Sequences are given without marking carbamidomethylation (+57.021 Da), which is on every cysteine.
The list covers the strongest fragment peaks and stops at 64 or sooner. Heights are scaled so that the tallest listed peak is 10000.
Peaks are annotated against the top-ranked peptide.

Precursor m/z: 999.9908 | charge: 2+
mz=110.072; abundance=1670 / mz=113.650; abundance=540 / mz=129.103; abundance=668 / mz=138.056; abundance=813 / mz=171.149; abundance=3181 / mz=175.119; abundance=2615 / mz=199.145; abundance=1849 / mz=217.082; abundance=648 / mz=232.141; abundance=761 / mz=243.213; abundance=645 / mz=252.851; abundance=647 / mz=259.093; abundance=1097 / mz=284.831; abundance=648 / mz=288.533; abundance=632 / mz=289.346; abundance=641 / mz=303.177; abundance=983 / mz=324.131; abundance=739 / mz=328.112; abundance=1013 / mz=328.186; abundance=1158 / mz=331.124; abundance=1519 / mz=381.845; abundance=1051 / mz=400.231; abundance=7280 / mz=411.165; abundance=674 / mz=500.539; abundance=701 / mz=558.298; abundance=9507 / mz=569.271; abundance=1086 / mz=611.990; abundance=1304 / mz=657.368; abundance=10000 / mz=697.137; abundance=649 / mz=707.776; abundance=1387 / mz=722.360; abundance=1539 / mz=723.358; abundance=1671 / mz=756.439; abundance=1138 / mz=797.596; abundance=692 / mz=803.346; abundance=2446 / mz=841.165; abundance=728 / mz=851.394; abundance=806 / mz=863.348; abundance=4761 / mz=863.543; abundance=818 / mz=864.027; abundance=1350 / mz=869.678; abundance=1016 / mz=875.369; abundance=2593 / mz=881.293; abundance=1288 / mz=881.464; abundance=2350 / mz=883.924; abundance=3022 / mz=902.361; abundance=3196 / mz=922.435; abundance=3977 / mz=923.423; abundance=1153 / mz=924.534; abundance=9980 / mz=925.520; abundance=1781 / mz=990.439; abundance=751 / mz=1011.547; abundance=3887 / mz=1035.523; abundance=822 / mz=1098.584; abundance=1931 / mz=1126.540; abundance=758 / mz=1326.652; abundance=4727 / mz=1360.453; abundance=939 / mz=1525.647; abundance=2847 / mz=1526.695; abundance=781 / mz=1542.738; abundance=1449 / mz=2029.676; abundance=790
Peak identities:
mz,ion
171.149,a2
175.119,y1
199.145,b2
217.082,internal ES
259.093,internal EE
303.177,y2
328.186,b3
331.124,internal SEGG
400.231,y3
558.298,y5
657.368,y6
756.439,y7
924.534,y9
1011.547,y10
1098.584,y11
1326.652,y14
1542.738,y16
Putative peptide: VVEESEGGNSSPAVVSAPQR (0.99)
Chemical formula: C82H135N25O33
Theoretical neutral mass: 1997.9654 Da
Precursor mass error: +0.8 ppm
Cleavages seen: 13 of 19
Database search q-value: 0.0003
Protein: Uncharacterized protein (TB927.1.4340, Q4GYE4)
Organism: Trypanosoma brucei
Observed mass: 1997.967 Da
Residues the ladder does not order: S5-E6, G7-N9, P12-A13, S16-A17

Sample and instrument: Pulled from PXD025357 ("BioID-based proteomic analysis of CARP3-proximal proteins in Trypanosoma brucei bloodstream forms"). Species of origin: Trypanosoma brucei. Proteins were proteolysed with trypsin. Acquired on Q Exactive. Where isotope peaks gave a fragment's charge, it was converted to its singly charged m/z.